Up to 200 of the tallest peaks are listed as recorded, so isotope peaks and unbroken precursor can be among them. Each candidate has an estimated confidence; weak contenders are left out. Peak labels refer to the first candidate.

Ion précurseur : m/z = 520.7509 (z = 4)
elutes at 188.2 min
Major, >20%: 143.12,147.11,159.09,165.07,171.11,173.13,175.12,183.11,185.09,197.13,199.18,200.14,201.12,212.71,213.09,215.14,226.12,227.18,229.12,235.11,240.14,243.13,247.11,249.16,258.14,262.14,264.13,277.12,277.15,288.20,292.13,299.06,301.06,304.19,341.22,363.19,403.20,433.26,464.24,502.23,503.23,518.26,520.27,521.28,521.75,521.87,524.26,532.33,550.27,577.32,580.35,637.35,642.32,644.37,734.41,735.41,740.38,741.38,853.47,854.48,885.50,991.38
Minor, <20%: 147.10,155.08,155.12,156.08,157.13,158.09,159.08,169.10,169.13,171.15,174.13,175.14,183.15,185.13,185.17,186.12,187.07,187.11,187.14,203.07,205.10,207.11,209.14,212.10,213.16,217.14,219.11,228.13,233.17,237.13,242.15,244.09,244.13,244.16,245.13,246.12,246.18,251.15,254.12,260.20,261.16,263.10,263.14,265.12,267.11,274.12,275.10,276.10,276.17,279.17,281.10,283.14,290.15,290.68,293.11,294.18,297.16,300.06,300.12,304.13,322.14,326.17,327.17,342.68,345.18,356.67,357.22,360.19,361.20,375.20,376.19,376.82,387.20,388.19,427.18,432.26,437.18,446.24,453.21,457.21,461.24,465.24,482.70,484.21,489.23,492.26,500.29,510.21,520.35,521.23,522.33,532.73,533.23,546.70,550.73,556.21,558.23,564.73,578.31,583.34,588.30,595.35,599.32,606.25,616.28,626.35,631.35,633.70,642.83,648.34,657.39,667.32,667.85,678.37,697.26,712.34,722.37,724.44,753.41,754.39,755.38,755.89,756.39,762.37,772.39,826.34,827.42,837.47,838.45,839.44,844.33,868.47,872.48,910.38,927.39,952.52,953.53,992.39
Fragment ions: 147.11 = y(1) | 212.10 = b(2)-64 | 244.13 = y(2)-18 | 262.14 = y(2) | 263.14 = y(2)+i | 276.10 = b(2) | 277.12 = b(5)-18(2+) | 283.14 = b(3)-64 | 345.18 = y(3)-18 | 363.19 = y(3) | 376.82 = b(10)(3+) | 464.24 = y(4) | 465.24 = y(4)+i | 556.21 = b(10)-17(2+) | 564.73 = b(10)(2+) | 577.32 = y(5) | 722.37 = y(6)-18 | 740.38 = y(6) | 755.38 = y(13)(2+) | 755.89 = y(13)(2+)+i | 756.39 = y(13)(2+)+2i | 844.33 = b(8) | 853.47 = y(7) | 927.39 = b(9)-64 | 952.52 = y(8) | 953.53 = y(8)+i | 991.38 = b(9) | 992.39 = b(9)+i
Candidate: M[+15.9949]QASHGDTFHVLYLTTDK [99%]
Chemical formula: C91H138N24O30S
Bonds covered: 12 of 17
Species: Callithrix jacchus
Observed mass: 2078.974 Da

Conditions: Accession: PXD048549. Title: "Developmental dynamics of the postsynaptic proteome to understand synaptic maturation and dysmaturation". The study's record names Callithrix jacchus and Mus musculus. Conditions of this sample: health: normal; time: adult; extract: postsynaptic density fraction. Peptides were generated by digestion with trypsin. Peptides were fragmented with HCD and the spectra were recorded on Q Exactive HF-X.